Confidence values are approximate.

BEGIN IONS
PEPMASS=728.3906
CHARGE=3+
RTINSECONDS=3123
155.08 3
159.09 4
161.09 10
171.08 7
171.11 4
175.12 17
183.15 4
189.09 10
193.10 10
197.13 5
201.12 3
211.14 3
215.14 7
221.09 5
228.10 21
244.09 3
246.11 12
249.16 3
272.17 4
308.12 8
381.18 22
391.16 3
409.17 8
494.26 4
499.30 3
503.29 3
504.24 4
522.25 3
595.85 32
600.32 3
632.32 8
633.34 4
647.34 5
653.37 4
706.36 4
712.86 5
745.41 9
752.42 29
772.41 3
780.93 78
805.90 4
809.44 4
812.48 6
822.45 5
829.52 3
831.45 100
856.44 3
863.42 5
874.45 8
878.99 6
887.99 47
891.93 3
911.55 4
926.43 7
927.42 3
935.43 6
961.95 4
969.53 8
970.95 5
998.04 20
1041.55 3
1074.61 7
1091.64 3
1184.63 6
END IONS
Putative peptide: TSGYLTGPTDVYVSLAQVRR
Confidence: probable
Modified residues: none | Elemental formula: C96H155N27O31 | Calculated mass: 2182.1382 Da | Precursor error: +5.4 ppm | Matched intensity: 80% | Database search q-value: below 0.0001 | Residues whose order the peaks leave open: P8-T9, Y12-R19
Assigned peaks:
y1: 175.12
y9: 1091.64
y10(2+): 595.85
y11(2+): 653.37
y13(2+): 752.42
y14(2+): 780.93
y15(2+): 831.45
y16(2+): 887.99
y17(2+): 969.53
y18(2+): 998.04
y19(2+): 1041.55
b2: 189.09
b3: 246.11
b4: 409.17
b5: 522.25
y7-NH3: 812.48
y8-NH3: 911.55
y9-NH3: 1074.61
y14-NH3(2+): 772.41
y15-H2O(2+): 822.45
y16-H2O(2+): 878.99
b2-H2O: 171.08
b3-H2O: 228.10
b4-H2O: 391.16
b5-H2O: 504.24
a2: 161.09
a4: 381.18
a5: 494.26
GP internal: 155.08
GY-CO internal: 193.10
LT-H2O internal: 197.13
SL internal: 201.12
LT internal: 215.14
GY internal: 221.09
SGY internal: 308.12

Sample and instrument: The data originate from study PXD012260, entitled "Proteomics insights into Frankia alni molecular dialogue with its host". The analysed material came from Frankia alni ACN14a. Recorded for this sample: strain: ACN14a. Proteins were digested with trypsin. Spectra were acquired on Q Exactive.